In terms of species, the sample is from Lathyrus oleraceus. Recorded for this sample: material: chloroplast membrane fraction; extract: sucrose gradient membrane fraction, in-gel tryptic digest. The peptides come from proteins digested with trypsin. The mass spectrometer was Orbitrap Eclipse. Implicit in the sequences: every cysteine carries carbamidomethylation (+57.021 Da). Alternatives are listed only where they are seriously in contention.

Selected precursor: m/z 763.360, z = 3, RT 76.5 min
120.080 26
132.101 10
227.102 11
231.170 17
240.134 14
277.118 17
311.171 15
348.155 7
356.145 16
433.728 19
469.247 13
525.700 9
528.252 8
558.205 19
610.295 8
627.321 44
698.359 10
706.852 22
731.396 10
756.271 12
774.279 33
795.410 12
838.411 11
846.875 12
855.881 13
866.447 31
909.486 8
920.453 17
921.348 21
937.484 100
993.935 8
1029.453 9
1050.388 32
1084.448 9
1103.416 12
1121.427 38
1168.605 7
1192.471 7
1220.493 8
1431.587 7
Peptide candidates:
1) GNNNKVPAAAPEESDSEFEAVI (90%)
Modified residues: none | Formula: C97H150N26O38 | Intensity explained: 65% | Protein match: Uncharacterized protein (KIW84_040770, A0A9D5AKI6) | Residues: 135-156 | Protein's organism: Pisum sativum | Measured neutral mass: 2287.058 Da
Peak assignments:
- immonium F, 120.080
- y_1, 132.101
- int PE, 227.102
- y_2, 231.170
- int PAA, 240.134
- int EF, 277.118
- int PAAA, 311.171
- int FEA, 348.155
- int PEE, 356.145
- b_9++, 433.728
- b_10++, 469.247
- b_5, 528.252
- int PEESD, 558.205
- b_6-NH3, 610.295
- b_6, 627.321
- b_8, 795.410
- b_17-H2O++, 846.875
- b_17++, 855.881
- b_9, 866.447
- a_10, 909.486
- b_10-NH3, 920.453
- b_10, 937.484
- b_19++, 993.935
- b_20++, 1029.453